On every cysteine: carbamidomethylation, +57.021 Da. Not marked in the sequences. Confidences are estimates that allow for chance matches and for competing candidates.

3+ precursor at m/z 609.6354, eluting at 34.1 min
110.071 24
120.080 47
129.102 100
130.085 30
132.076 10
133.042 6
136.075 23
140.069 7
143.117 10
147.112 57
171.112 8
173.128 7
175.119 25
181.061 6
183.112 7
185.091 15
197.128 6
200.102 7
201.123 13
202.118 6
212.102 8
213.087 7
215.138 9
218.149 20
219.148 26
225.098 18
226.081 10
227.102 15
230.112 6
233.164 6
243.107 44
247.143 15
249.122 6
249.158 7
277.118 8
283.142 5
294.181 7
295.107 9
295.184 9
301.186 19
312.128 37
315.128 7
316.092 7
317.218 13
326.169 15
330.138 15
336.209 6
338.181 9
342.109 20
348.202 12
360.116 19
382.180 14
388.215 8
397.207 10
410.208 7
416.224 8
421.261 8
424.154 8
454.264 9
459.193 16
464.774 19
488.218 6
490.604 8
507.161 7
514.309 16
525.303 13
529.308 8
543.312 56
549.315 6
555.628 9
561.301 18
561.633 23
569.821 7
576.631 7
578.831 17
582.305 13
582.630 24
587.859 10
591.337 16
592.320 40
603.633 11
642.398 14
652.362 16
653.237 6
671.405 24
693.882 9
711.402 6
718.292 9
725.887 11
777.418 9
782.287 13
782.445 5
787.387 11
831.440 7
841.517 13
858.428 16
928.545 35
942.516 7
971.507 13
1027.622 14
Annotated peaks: y1 147.112, y2 218.149, y3 317.218, y5 543.312, y6 671.405, y6^2+ 336.209, y8 841.517, y8^2+ 421.261, y9 928.545, y9^2+ 464.774, y10 1027.622, y10^2+ 514.309, y11^2+ 578.831, y12^2+ 652.362, y13^2+ 725.887, b2 230.112, y1-H2O 129.102, y1-NH3 130.085, y2-NH3 201.123, y5-H2O 525.303, y11-H2O^2+ 569.821, y13-CH4SO^2+ 693.882, b2-H2O 212.102, b2-NH3 213.087, b3-NH3 360.116, b4-NH3 507.161, b5-H2O 653.237, b6-H2O 782.287, a2 202.118, prec-H2O^3+ 603.633, internal-PEV 326.169, internal-PEVA 397.207, internal-M(ox)FE 424.154, internal-KPEV 454.264, immonium F 120.080
Candidate: QTM(ox)M(ox)FEVSGIKPEVAK [secure, 99%]
PTMs: oxidation on M3 and oxidation on M4 | Formula: C79H131N19O26S2 | Calculated mass: 1825.8954 Da | Error: -6.0 ppm | Backbone bonds with an ion: 12 of 15 | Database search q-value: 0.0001 | Neutral mass: 1825.884 Da | Order not fixed by the main ion series: Q1-T2, G9-I10, P12-E13

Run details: Proteins were cut into peptides with trypsin. For these measurements the instrument was Orbitrap Exploris 480 and fragmentation was done by HCD.